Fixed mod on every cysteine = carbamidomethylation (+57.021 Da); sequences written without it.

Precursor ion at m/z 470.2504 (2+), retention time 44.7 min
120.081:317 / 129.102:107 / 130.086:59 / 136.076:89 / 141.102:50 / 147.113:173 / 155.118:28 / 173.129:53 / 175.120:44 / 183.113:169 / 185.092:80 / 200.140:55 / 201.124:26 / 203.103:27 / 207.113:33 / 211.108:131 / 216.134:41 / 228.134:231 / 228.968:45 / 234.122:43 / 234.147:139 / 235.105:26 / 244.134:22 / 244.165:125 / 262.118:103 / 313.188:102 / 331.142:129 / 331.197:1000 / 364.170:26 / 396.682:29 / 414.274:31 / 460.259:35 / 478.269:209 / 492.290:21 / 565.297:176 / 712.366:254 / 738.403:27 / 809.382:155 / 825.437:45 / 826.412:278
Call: INFSFPSK
Conf.: 0.99
Precursor error: +0.1 ppm | Matched intensity: 78% | Neutral mass: 938.486 Da
Peak annotations:
120.081  Imm-F
129.102  y1-H2O
130.086  y1-NH3
147.113  y1
185.092  PS internal
200.140  a2
211.108  b2-NH3
216.134  y2-H2O
228.134  b2
234.122  NF-CO internal
234.147  y2
262.118  NF internal
313.188  y3-H2O
331.197  y3
460.259  y4-H2O
478.269  y4
565.297  y5
712.366  y6
809.382  y7-NH3
826.412  y7

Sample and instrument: The sample: organism: Metallosphaera javensis; material: whole cells; treatment: none (host monoculture). For digestion, trypsin was used. Instrument and fragmentation method: Orbitrap Exploris 480, HCD.